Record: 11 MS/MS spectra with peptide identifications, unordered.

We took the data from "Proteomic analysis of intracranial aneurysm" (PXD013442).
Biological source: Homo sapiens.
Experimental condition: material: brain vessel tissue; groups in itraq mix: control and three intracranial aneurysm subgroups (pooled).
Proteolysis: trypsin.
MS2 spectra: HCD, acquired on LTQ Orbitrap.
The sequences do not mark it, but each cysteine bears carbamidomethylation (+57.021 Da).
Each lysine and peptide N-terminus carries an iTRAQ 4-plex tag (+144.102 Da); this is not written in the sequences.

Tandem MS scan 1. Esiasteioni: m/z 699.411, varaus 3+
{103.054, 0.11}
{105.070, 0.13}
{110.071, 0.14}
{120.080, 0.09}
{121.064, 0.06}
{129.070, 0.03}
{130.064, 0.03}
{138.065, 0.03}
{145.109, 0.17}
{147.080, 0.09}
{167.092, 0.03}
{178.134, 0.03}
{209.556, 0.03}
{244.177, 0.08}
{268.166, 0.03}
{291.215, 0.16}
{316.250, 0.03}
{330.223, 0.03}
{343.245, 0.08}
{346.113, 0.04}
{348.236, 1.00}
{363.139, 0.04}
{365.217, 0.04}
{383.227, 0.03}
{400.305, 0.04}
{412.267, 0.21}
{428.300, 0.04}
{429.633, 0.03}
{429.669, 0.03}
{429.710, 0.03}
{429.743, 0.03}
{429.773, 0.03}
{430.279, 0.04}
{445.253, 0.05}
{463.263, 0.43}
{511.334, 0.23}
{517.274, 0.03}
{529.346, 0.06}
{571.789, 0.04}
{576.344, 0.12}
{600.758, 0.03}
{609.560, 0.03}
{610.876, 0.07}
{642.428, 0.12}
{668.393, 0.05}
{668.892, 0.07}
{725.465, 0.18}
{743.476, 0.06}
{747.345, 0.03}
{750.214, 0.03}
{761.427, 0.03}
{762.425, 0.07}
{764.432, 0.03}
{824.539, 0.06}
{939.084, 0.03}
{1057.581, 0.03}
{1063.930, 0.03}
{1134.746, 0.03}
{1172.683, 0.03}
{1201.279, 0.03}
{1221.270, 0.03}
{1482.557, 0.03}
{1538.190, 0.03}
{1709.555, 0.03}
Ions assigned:
291.215 y1 +K
348.236 y2 +G
244.177 b1 +V
343.245 b2 +V
430.279 b3 +S
529.346 b4 +V
642.428 b5 +L
743.476 b6 +T
610.876 b10(2+)
668.393 b11(2+) +D
761.427 b12(2+) +W
330.223 y2-H2O
445.253 y3-NH3
412.267 b3-H2O
511.334 b4-H2O
725.465 b6-H2O
824.539 b7-H2O
110.071 imm. H
145.109 tag ion
668.892 b11(2+) 13C
Likeliest peptide: VVSVLTVLHQDWLNGK
Match probability: 0.99
Other candidates: none found
Modifications: only the fixed ones; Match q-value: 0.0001

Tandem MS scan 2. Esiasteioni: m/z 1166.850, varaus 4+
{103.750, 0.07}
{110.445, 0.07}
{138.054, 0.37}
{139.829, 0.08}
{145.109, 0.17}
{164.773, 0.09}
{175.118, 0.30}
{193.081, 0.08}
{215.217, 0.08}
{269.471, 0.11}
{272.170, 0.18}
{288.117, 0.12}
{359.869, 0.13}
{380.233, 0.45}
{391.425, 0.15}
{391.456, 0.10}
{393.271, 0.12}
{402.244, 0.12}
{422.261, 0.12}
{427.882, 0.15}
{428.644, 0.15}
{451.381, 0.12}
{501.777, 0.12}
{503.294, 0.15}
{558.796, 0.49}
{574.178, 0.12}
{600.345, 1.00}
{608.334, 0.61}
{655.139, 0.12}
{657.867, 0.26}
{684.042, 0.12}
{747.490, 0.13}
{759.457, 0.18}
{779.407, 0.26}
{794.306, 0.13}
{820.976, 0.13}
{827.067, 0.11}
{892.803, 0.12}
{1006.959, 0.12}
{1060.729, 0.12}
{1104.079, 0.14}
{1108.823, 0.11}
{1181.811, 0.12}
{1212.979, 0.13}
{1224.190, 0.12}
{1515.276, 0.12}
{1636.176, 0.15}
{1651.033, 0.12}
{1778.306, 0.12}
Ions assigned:
175.118 y1 +R
402.244 y3 +NL
503.294 y4 +T
600.345 y5 +P
759.457 b4
380.233 b4(2+)
501.777 b6(2+) +NE
558.796 b7(2+) +N
608.334 b8(2+) +V
657.867 b9(2+) +V
779.407 b11(2+) +NE
145.109 tag ion
Likeliest peptide: QVKDNENVVNEYSSELEKHQLYIDETVNSNIPTNLR
Match probability: 0.90
Other candidates: none found
Modifications: only the fixed ones; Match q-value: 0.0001; Taxon: Homo sapiens

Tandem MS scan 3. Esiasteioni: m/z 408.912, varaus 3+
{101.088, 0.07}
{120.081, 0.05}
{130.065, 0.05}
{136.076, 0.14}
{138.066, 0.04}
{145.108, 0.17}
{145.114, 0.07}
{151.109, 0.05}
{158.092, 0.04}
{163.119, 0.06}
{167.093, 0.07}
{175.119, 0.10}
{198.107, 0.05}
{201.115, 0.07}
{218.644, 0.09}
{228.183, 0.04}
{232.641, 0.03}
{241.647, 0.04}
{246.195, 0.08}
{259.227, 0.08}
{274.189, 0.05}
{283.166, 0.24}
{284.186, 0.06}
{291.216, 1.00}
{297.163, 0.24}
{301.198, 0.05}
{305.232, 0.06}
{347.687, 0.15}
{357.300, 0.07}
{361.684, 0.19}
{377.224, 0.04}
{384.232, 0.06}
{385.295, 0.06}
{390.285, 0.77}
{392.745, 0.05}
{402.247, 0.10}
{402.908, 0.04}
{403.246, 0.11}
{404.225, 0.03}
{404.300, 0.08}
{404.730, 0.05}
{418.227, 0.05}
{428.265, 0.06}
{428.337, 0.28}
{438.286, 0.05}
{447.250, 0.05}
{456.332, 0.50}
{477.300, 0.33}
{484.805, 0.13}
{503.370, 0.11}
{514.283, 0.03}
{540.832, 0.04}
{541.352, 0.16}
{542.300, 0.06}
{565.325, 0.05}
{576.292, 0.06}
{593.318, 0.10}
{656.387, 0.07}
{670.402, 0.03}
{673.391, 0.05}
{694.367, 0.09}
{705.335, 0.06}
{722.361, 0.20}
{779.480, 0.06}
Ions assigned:
291.216 y1 +K
390.285 y2 +V
503.370 y3 +I
151.109 b1(2+) +R
232.641 b2(2+) +Y
593.318 b3 +E
297.163 b3(2+)
722.361 b4 +E
361.684 b4(2+)
418.227 b5(2+) +I
274.189 y1-NH3
447.250 b2-NH3
576.292 b3-NH3
705.335 b4-NH3
565.325 a3
694.367 a4
402.908 precursor-H2O(3+)
136.076 imm. Y
145.108 tag ion
Likeliest peptide: RYEEIVK
Match probability: 0.99
Other candidates: none found
Modifications: only the fixed ones; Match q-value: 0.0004

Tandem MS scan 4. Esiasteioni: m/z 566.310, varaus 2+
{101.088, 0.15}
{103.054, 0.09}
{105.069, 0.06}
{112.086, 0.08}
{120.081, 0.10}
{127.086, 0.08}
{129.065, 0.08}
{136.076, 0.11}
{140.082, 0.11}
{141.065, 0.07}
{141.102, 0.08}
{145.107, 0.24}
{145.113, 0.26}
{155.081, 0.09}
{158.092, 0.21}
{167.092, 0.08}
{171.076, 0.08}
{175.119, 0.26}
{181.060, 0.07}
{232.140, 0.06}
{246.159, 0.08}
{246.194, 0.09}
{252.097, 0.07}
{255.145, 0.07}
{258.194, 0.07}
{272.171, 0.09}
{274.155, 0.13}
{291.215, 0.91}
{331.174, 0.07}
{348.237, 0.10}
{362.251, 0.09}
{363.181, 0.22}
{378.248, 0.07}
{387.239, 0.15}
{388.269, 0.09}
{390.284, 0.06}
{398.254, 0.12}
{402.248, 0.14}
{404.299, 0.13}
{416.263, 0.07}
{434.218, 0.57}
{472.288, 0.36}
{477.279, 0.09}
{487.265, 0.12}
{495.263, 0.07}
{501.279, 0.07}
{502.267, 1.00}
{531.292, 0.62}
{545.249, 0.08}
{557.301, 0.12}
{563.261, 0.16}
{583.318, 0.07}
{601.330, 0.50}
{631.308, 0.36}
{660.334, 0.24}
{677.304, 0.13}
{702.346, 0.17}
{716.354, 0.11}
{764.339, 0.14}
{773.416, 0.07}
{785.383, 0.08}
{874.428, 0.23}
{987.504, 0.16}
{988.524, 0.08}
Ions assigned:
175.119 y1 +R
272.171 y2 +P
472.288 y4 +IS
601.330 y5 +E
716.354 y6 +D
874.428 y8 +GT
258.194 b1 +L
416.263 b3 +GT
531.292 b4 +D
660.334 b5 +E
773.416 b6 +I
158.092 y1-NH3
255.145 y2-NH3
583.318 y5-H2O
398.254 b3-H2O
388.269 a3
557.301 precursor-H2O(2+)
112.086 imm. R-NH3
Likeliest peptide: LGTDEISPR
Match probability: 0.99
Other candidates: none found
Modifications: only the fixed ones; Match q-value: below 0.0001; Taxon: Homo sapiens

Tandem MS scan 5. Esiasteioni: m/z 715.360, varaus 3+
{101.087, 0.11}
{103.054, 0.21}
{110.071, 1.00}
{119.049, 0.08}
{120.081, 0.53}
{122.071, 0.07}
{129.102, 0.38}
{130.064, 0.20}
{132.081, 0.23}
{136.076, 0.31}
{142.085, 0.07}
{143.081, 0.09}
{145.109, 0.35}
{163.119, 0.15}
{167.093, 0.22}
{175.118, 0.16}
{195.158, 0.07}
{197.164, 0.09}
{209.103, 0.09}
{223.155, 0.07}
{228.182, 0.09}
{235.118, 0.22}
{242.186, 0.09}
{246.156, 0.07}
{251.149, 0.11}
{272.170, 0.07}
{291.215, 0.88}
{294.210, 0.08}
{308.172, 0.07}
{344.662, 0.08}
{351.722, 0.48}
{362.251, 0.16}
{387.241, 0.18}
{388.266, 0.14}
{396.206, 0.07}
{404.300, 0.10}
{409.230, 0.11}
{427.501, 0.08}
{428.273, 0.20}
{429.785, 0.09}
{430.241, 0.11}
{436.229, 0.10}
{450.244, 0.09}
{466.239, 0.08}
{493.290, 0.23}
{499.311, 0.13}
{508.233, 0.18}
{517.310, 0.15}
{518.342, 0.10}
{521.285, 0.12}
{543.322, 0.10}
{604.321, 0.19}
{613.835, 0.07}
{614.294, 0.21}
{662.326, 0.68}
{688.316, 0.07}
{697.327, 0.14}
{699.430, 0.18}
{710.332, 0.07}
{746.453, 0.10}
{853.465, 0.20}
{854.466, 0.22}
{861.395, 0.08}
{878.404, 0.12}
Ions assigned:
175.118 y1 +R
409.230 y3 +PH
853.465 y7
614.294 b4
878.404 b6 +TY
508.233 b7(2+) +H
697.327 b5-H2O
246.156 a1
110.071 imm. H
120.081 imm. F
136.076 imm. Y
145.109 tag ion
Likeliest peptide: EPQDTYHYLPFSLPHR
Match probability: 0.90
Other candidates: none found
Modifications: only the fixed ones; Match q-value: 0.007; Taxon: Homo sapiens

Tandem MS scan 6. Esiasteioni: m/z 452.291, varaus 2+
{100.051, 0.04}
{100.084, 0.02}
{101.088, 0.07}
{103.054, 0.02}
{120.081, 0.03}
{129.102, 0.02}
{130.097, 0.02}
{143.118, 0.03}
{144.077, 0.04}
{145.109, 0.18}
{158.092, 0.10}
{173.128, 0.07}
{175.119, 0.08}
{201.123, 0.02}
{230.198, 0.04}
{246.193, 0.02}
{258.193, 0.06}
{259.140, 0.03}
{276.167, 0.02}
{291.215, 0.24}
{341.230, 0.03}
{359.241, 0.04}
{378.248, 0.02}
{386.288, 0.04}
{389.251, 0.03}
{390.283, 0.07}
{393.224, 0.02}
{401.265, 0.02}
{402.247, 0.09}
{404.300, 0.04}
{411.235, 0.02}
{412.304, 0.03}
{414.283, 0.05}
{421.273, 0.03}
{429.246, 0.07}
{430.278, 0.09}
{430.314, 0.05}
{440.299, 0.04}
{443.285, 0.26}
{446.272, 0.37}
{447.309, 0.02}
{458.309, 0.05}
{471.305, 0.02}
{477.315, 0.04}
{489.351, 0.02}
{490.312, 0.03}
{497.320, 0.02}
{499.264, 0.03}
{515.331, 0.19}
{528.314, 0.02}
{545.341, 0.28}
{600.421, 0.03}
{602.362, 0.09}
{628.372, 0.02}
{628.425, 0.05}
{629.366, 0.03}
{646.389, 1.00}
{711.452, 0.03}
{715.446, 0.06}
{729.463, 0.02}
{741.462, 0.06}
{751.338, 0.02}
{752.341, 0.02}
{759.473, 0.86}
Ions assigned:
175.119 y1 +R
276.167 y2 +T
389.251 y3 +L
446.272 y4 +G
545.341 y5 +V
646.389 y6 +T
258.193 b1 +L
359.241 b2 +T
458.309 b3 +V
515.331 b4 +G
729.463 b6 +LT
158.092 y1-NH3
259.140 y2-NH3
429.246 y4-NH3
528.314 y5-NH3
628.372 y6-H2O
629.366 y6-NH3
341.230 b2-H2O
440.299 b3-H2O
497.320 b4-H2O
711.452 b6-H2O
230.198 a1
430.314 a3
443.285 precursor-H2O(2+)
173.128 internal-TV-CO
201.123 internal-TV
145.109 tag ion
Likeliest peptide: LTVGLTR
Match probability: 0.99
Other candidates: none found
Modifications: only the fixed ones; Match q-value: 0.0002; Taxon: Homo sapiens

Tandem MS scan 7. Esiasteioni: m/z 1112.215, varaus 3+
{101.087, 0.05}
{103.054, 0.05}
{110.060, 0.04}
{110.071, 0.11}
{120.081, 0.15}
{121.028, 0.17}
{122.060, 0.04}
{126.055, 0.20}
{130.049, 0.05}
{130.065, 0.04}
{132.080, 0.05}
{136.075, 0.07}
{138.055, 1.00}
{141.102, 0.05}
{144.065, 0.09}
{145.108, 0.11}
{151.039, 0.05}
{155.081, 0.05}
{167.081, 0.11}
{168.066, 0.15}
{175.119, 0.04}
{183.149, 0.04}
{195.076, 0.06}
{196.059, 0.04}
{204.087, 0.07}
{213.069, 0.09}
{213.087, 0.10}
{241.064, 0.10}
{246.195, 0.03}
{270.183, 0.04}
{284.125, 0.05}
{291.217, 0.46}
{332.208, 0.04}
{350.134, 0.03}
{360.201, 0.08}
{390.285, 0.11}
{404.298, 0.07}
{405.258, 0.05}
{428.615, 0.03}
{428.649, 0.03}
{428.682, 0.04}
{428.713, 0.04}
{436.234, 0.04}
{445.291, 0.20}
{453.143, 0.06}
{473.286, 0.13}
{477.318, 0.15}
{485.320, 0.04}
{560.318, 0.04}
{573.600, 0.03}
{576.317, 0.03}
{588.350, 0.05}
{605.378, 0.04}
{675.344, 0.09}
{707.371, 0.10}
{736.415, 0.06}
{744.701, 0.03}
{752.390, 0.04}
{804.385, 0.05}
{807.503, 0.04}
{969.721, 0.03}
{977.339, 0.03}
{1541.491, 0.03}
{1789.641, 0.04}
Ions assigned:
291.217 y1 +K
390.285 y2 +V
477.318 y3 +S
605.378 y4 +Q
736.415 y5 +M
707.371 y11(2+)
360.201 b2 +TN
473.286 b3 +I
560.318 b4 +S
675.344 b5 +D
804.385 b6 +E
588.350 y4-NH3
332.208 a2
445.291 a3
110.071 imm. H
145.108 tag ion
Likeliest peptide: TNISDEESEQATEMLVHNAQNLMQSVK
Match probability: 0.90
Other candidates: none found
Modifications: only the fixed ones; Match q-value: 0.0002; Taxon: Homo sapiens

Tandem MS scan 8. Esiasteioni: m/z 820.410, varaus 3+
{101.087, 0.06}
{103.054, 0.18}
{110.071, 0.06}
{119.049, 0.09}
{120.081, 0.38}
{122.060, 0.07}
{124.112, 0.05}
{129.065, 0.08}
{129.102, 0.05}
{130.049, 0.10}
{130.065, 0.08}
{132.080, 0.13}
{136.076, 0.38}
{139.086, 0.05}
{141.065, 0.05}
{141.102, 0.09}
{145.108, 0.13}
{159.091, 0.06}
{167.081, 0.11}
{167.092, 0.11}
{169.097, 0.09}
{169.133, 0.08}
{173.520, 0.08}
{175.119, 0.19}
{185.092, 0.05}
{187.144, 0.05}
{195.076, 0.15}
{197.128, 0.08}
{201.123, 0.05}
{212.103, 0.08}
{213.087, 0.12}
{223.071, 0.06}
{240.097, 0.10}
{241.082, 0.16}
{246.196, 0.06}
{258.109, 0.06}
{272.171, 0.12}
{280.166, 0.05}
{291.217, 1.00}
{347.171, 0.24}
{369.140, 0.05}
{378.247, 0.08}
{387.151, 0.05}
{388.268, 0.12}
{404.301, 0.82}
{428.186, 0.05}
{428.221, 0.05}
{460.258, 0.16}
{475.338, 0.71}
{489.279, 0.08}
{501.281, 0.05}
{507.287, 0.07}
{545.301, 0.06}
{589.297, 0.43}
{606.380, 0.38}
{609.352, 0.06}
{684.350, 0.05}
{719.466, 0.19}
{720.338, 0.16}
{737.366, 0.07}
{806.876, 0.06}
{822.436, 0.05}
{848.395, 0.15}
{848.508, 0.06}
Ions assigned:
291.217 y1 +K
404.301 y2 +L
475.338 y3 +A
606.380 y4 +M
719.466 y5 +L
848.508 y6 +E
489.279 y7(2+) +E
347.171 b2 +SD
460.258 b3 +L
589.297 b4 +E
720.338 b5 +M
848.395 b6 +Q
240.097 internal-QE-H2O
258.109 internal-QE
369.140 internal-QEE-H2O
387.151 internal-QEE
136.076 imm. Y
Likeliest peptide: SDLEMQYETLQEELMALK
Match probability: 0.99
Other candidates: none found
Modifications: only the fixed ones; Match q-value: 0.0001; Taxon: Homo sapiens

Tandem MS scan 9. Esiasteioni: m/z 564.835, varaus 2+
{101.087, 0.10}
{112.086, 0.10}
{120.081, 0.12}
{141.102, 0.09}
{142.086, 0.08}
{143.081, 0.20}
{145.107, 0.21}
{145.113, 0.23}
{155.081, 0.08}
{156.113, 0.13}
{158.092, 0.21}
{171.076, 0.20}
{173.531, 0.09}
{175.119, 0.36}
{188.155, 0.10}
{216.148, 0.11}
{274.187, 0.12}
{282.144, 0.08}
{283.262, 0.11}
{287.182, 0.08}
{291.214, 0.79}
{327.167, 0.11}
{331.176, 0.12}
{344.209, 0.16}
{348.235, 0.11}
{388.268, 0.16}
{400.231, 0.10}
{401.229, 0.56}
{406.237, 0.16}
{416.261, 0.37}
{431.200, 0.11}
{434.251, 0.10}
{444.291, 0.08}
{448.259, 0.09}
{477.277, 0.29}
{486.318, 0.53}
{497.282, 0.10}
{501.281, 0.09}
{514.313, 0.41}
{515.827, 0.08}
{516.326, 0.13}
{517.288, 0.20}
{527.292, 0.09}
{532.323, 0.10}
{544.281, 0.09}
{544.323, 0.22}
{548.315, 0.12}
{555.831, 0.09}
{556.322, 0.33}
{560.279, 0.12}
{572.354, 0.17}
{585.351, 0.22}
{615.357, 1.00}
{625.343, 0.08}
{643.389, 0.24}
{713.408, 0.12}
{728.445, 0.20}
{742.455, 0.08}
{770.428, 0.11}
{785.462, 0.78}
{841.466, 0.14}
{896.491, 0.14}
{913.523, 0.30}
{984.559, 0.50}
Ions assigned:
175.119 y1 +R
416.261 y4 +GAI
544.323 y5 +Q
615.357 y6 +A
728.445 y7 +I
785.462 y8 +G
913.523 y9 +Q
216.148 b1 +A
344.209 b2 +Q
401.229 b3 +G
514.313 b4 +I
585.351 b5 +A
713.408 b6 +Q
770.428 b7 +G
841.466 b8 +A
158.092 y1-NH3
527.292 y5-NH3
896.491 y9-NH3
497.282 b4-NH3
188.155 a1
486.318 a4
555.831 precursor-H2O(2+)
556.322 precursor-NH3(2+)
112.086 imm. R-NH3
Likeliest peptide: AQGIAQGAIR
Match probability: 0.99
Other candidates: none found
Modifications: only the fixed ones; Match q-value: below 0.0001; Taxon: Homo sapiens

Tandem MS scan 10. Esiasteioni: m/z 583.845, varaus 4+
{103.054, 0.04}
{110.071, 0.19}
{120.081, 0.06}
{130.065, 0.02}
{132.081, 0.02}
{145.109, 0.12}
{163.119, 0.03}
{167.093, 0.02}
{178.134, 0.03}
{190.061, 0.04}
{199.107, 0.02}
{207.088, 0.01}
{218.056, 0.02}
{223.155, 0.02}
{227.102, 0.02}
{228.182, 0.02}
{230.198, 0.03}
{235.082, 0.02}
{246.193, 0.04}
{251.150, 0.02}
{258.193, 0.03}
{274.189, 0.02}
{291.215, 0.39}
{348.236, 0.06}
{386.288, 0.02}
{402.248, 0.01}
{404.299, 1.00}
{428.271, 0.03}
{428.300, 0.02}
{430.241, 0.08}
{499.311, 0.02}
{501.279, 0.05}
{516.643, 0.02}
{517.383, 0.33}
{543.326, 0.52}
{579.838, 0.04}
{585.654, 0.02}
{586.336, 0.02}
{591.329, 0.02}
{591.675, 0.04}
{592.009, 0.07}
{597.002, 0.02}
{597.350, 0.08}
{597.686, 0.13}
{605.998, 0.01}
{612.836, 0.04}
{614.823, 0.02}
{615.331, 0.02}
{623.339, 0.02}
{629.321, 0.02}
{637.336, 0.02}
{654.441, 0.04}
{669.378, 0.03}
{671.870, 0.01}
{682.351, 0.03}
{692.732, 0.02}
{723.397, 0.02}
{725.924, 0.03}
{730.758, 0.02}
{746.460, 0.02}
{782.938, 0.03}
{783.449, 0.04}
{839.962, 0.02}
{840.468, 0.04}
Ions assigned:
291.215 y1 +K
404.299 y2 +L
517.383 y3 +I
654.441 y4 +H
597.350 y14(3+)
258.193 b1 +I
428.300 b3 +LG
543.326 b4 +D
840.468 b7 +PEA
612.836 b10(2+) +LRD
669.378 b11(2+) +L
725.924 b12(2+) +L
782.938 b13(2+) +N
839.962 b14(2+) +N
605.998 b15(3+) +H
274.189 y1-NH3
386.288 y2-H2O
230.198 a1
199.107 internal-PE-CO
223.155 internal-HI-CO
227.102 internal-PE
251.150 internal-HI
682.351 internal-PEALRD
110.071 imm. H
145.109 tag ion
597.686 y14(3+) 13C
Likeliest peptide: ILGDPEALRDLLNNHILK
Match probability: 0.99
Other candidates: none found
Modifications: only the fixed ones; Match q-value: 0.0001; Taxon: Homo sapiens

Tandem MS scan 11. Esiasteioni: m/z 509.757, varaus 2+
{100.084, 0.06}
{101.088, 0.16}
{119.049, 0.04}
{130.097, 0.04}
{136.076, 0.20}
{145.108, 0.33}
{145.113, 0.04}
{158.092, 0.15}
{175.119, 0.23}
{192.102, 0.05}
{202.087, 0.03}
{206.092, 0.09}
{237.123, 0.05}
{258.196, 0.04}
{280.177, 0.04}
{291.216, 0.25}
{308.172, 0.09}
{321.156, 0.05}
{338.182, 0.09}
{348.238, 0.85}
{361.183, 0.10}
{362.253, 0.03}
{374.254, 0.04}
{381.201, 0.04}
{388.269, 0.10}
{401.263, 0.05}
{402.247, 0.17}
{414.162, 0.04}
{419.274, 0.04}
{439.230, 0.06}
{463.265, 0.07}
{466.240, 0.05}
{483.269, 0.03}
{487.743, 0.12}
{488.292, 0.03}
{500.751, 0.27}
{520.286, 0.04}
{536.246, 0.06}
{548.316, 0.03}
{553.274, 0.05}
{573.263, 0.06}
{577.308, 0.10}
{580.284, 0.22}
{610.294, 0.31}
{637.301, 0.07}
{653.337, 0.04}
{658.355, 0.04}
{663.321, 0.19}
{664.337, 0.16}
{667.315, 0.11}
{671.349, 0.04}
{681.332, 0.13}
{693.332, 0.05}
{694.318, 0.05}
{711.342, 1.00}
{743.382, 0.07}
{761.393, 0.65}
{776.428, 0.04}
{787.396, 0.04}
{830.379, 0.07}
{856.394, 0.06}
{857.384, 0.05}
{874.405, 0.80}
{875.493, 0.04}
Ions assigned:
175.119 y1 +R
338.182 y2 +Y
439.230 y3 +T
553.274 y4 +N
610.294 y5 +G
711.342 y6 +T
308.172 b1 +Y
466.240 b3 +TG
580.284 b4 +N
681.332 b5 +T
158.092 y1-NH3
321.156 y2-NH3
536.246 y4-NH3
693.332 y6-H2O
694.318 y6-NH3
663.321 b5-H2O
280.177 a1
653.337 a5
500.751 precursor-H2O(2+)
136.076 imm. Y
145.108 tag ion
Likeliest peptide: YTGNTYR
Match probability: 0.99
Other candidates: none found
Modifications: only the fixed ones; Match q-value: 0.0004; Taxon: Homo sapiens